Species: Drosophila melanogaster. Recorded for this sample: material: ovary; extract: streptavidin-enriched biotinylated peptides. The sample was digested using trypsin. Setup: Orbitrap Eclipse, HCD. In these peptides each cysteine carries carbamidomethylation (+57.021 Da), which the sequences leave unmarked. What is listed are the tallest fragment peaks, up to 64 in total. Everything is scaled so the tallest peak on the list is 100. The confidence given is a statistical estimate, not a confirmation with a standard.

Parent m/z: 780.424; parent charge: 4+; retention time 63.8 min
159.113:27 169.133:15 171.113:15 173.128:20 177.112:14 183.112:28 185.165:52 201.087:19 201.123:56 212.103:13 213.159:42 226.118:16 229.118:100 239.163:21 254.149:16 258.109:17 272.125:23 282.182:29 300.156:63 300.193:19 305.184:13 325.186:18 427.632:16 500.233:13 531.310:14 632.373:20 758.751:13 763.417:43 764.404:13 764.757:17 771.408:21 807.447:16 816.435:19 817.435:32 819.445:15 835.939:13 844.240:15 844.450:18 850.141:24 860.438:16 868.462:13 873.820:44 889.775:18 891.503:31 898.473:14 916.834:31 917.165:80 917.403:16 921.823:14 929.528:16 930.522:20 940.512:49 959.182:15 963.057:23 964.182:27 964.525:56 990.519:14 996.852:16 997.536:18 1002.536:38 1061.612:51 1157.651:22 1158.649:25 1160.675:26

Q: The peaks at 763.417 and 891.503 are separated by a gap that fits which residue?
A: Measured gap 128.086 versus residue mass 128.095: a match to lysine (K).

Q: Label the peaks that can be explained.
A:
y5+ 632.373
y6+ +M 763.417
y7+ +K 891.503
y9+ +GL 1061.612
y9++ 531.310
y10+ +V 1160.675
y20+++ 807.447
y21+++ +Q 850.141
y22+++ +A 873.820
y23+++ +E 916.834
y24+++ +A 940.512
y25+++ +A 964.182
y26+++ +D 1002.536
b2+ +LD 229.118
b3+ +A 300.156
b5+ +AE 500.233
a2+ 201.123
internal-GL 171.113
internal-IV-CO 185.165
internal-AE 201.087
internal-IV 213.159
internal-DAA 258.109
internal-AAE 272.125
y23+++ iso1 917.165
y25+++ iso1 964.525

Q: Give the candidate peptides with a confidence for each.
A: LDAAEAQQLLRICAEYIVGLKMETVRK
Probability: 99%